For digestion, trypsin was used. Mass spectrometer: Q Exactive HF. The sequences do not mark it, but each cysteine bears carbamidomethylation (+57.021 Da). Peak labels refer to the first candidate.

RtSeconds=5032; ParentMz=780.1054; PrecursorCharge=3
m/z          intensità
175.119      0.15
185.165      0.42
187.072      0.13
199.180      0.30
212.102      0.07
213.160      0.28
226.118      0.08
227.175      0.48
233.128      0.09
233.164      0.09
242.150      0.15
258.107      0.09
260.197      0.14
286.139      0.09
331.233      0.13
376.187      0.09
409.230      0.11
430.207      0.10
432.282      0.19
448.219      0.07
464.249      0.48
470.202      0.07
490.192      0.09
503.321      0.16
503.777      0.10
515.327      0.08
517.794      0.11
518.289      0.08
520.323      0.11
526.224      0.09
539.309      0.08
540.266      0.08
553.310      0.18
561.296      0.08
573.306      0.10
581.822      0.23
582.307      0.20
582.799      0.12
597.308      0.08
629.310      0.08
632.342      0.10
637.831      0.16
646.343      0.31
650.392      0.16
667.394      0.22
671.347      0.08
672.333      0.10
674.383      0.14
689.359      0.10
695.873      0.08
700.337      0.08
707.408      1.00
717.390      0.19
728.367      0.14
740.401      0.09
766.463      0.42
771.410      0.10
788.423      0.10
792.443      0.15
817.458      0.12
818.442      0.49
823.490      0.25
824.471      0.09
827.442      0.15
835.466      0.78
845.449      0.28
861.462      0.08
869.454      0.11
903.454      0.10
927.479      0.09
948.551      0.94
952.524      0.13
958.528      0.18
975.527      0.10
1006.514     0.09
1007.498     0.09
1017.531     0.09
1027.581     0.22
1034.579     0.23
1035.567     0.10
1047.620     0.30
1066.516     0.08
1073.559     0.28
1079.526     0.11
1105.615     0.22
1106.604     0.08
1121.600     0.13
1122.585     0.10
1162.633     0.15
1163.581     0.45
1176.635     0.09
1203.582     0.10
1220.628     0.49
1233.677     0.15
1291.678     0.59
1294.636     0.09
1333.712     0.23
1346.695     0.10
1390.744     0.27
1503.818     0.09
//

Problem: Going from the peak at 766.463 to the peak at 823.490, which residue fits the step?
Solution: Gap of 57.027 observed, consistent with residue mass 57.021 for glycine (G).

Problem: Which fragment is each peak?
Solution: y2 +IK = 260.197, y3 +A = 331.233, y4 +T = 432.282, y5 +A = 503.321, y6 +F = 650.392, y7 +G = 707.408, y8 +Q = 835.466, y9 +I = 948.551, y10 +V = 1047.620, y12 +GE = 1233.677, b2 +VL = 213.160, b5 +GLH = 520.323, b6 +F = 667.394, b7 +V = 766.463, b8 +G = 823.490, b10 +PN = 1034.579, b10^2 = 517.794, b11 +A = 1105.615, b11^2 = 553.310, b12 +G = 1162.633, b12^2 = 581.822, b13 +E = 1291.678, b13^2 = 646.343, b14 +V = 1390.744, b14^2 = 695.873, b15 +I = 1503.818, y8-H2O = 817.458, y8-NH3 = 818.442, y8-H2O^2 = 409.230, y17-H2O^2 = 827.442, b12-NH3^2 = 573.306, b13-NH3^2 = 637.831, a2 = 185.165, int(GE) = 187.072, int(PN) = 212.102, int(IQ) = 242.150, int(AGE) = 258.107, int(GEV) = 286.139

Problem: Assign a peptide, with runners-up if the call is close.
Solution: VLGLHFVGPNAGEVIQGFATAIK [99%]

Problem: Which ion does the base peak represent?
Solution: The identity of the m/z 707.408 peak is y7: the last 7 residues (GFATAIK), charge 1+.